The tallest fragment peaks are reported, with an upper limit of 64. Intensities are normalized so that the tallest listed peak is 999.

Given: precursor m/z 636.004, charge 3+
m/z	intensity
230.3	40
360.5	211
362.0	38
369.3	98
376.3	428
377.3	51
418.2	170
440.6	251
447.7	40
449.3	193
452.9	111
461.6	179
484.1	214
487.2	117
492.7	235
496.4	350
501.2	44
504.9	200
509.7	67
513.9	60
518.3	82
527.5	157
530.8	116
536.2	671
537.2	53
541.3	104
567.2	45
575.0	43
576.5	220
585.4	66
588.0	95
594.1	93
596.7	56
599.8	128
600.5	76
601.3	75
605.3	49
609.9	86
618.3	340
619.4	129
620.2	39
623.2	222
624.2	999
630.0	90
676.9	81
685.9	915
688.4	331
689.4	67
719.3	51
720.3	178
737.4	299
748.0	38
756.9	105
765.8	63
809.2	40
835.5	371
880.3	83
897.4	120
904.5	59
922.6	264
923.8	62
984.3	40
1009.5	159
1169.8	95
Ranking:
1) (tmt)-VIVFFSSC(cam)NSC(cam)K(tmt) (near certain)
Chemical formula: C79[13C]8H138N18[15N]2O23S2
Calculated monoisotopic mass: 1904.9894 Da
Share of listed intensity explained: 62%
Bond coverage: 9 of 11
Taxon: Paratrimastix pyriformis
Neutral mass: 1904.990 Da
Peaks accounted for:
230.3	40	unknown
360.5	211	unknown
362.0	38	unknown
369.3	98	y4^2
376.3	428	y1
377.3	51	y1 iso1
418.2	170	b5^2
440.6	251	unknown
447.7	40	unknown
449.3	193	y5^2
452.9	111	b6-H2O^2
461.6	179	unknown
484.1	214	unknown
487.2	117	unknown
492.7	235	y6^2
496.4	350	b7-H2O^2
501.2	44	unknown
504.9	200	unknown
509.7	67	unknown
513.9	60	unknown
518.3	82	y2-H2O
527.5	157	unknown
530.8	116	unknown
536.2	671	y2
537.2	53	y2 iso1
541.3	104	b3
567.2	45	unknown
575.0	43	unknown
576.5	220	b8-H2O^2
585.4	66	b8^2
588.0	95	unknown
594.1	93	unknown
596.7	56	unknown
599.8	128	unknown
600.5	76	unknown
601.3	75	unknown
605.3	49	y3-H2O
609.9	86	y8^2
618.3	340	unknown
619.4	129	unknown
620.2	39	unknown
623.2	222	y3
624.2	999	unknown
630.0	90	precursor-H2O^3
676.9	81	b10-H2O^2
685.9	915	b10^2
688.4	331	b4
689.4	67	b4 iso1
719.3	51	y4-H2O
720.3	178	y4-NH3
737.4	299	y4
748.0	38	unknown
756.9	105	b11-H2O^2
765.8	63	b11^2
809.2	40	unknown
835.5	371	b5
880.3	83	y5-NH3
897.4	120	y5
904.5	59	b6-H2O
922.6	264	b6
923.8	62	b6 iso1
984.3	40	y6
1009.5	159	b7
1169.8	95	unknown

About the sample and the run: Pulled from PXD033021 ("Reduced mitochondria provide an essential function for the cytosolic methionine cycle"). organism=Paratrimastix pyriformis. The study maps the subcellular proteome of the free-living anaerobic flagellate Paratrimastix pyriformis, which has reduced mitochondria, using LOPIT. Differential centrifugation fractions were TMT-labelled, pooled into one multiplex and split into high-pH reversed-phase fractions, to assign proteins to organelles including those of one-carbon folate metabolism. Sample details: material: cells; tmt channels: differential centrifugation subcellular fractions (LOPIT). Digestion protease: trypsin. The instrument was Orbitrap Fusion, and the fragmentation method was CID. Expect fragment mass errors of up to 0.5 m/z.